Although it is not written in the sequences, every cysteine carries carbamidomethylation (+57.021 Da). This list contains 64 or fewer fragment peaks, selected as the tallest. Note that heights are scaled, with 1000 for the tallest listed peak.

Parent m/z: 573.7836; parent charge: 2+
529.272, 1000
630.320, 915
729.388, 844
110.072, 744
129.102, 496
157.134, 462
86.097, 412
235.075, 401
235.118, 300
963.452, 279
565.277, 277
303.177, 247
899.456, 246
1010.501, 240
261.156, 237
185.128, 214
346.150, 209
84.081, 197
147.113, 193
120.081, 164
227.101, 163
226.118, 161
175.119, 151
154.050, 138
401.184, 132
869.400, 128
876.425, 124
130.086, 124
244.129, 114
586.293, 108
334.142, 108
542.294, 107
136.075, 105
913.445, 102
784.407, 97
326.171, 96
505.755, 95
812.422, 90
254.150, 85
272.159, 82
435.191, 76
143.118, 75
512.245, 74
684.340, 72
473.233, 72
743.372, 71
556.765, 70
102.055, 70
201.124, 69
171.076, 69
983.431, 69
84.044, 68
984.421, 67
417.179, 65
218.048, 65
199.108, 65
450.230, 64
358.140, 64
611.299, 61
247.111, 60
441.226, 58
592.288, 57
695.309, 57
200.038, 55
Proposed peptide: HPEVFFENK [confident]
Mass error: +1.8 ppm
Explained intensity: 29%
Bonds covered: 4 of 8
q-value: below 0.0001
Protein match: Piwi domain-containing protein (SMACR_08605, A0A8S8ZP79)
Residues: 457-465
Neutral mass: 1145.553 Da
Order taken from the database: H1-P2, E3-V4, F5-E7
Annotation:
529.272, 1000 [none]
630.320, 915 [none]
729.388, 844 [none]
110.072, 744 [Imm-H]
129.102, 496 [y1-H2O]
157.134, 462 [none]
86.097, 412 [none]
235.075, 401 [none]
235.118, 300 [b2]
963.452, 279 [none]
565.277, 277 [prec-NH3^2]
303.177, 247 [none]
899.456, 246 [none]
1010.501, 240 [none]
261.156, 237 [y2]
185.128, 214 [none]
346.150, 209 [b3-H2O]
84.081, 197 [Imm-K-NH3]
147.113, 193 [y1]
120.081, 164 [Imm-F]
227.101, 163 [none]
226.118, 161 [none]
175.119, 151 [none]
154.050, 138 [none]
401.184, 132 [none]
869.400, 128 [none]
876.425, 124 [none]
130.086, 124 [y1-NH3]
244.129, 114 [y2-NH3]
586.293, 108 [none]
334.142, 108 [none]
542.294, 107 [none]
136.075, 105 [none]
913.445, 102 [none]
784.407, 97 [none]
326.171, 96 [PEV internal]
505.755, 95 [none]
812.422, 90 [none]
254.150, 85 [none]
272.159, 82 [none]
435.191, 76 [none]
143.118, 75 [none]
512.245, 74 [none]
684.340, 72 [y5]
473.233, 72 [none]
743.372, 71 [none]
556.765, 70 [none]
102.055, 70 [Imm-E]
201.124, 69 [none]
171.076, 69 [none]
983.431, 69 [b8-NH3]
84.044, 68 [Imm-E-H2O]
984.421, 67 [none]
417.179, 65 [none]
218.048, 65 [none]
199.108, 65 [none]
450.230, 64 [none]
358.140, 64 [none]
611.299, 61 [none]
247.111, 60 [none]
441.226, 58 [none]
592.288, 57 [b5-H2O]
695.309, 57 [none]
200.038, 55 [none]
Likely co-fragmented peptide: ALSM(ox)VTPEQR (2+, m/z 574.29): y1 175.12, b2 185.13, b3 272.16, y2 303.18, y4 529.27, y5 630.32, y6 729.39, y7 876.43, y8 963.45

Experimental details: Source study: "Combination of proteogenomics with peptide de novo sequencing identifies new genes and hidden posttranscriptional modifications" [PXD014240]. The sample was prepared from Sordaria macrospora. The sample: strain: R19027 (wild type); genotype: wild type; genome: PRJNA391581; material: mycelium; time: 7 days; medium: BMM liquid medium; method: trypsin digestion, pH 8. Cleavage enzyme: trypsin.